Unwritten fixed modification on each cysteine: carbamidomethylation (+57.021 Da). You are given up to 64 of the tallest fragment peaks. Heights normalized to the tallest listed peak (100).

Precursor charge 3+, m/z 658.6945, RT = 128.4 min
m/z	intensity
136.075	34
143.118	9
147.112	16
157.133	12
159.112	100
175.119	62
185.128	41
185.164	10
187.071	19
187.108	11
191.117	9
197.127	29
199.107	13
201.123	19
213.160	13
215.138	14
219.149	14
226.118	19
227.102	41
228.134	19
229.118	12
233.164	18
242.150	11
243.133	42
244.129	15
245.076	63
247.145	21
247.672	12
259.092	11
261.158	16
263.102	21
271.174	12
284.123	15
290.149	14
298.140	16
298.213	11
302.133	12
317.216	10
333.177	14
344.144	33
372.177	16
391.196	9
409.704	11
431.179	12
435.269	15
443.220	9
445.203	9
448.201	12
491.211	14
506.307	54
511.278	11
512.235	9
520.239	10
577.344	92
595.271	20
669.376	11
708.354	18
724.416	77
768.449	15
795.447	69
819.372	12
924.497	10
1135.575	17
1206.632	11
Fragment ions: {"157.13": "a2", "175.12": "y1", "185.13": "b2", "228.13": "internal VAG", "271.17": "y2-NH3", "284.12": "internal GPE", "290.15": "internal AFA", "298.14": "internal PEA", "298.21": "b3", "372.18": "internal LEE", "435.27": "y3", "506.31": "y4", "511.28": "y9++", "577.34": "y5", "669.38": "b6", "724.42": "y6", "768.45": "b7", "795.45": "y7", "924.50": "y8", "1135.58": "y11", "1206.63": "y12"}
Peptide: LALEELVAGGPEAFAAFLR
Conf.: 99%
Competing matches: none
Modifications: none
Precursor mass error: -0.3 ppm
Bonds covered: 13 of 18
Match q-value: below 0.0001
Source protein: Protein FAM83D (FAM83D, Q9H4H8)
Location: 34-52
Taxon: Homo sapiens

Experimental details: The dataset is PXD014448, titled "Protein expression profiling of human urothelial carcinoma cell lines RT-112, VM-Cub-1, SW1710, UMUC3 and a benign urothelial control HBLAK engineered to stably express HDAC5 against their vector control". The origin of the sample is Homo sapiens. Sample details: strain: VM-CUB-1; material: cultured cells; genotype: HDAC5 overexpression (lentiviral); health: urothelial carcinoma; medium: DMEM GlutaMAX with 10% fetal calf serum. Protein cleavage by trypsin. The instrument was Q Exactive, and the fragmentation method was HCD.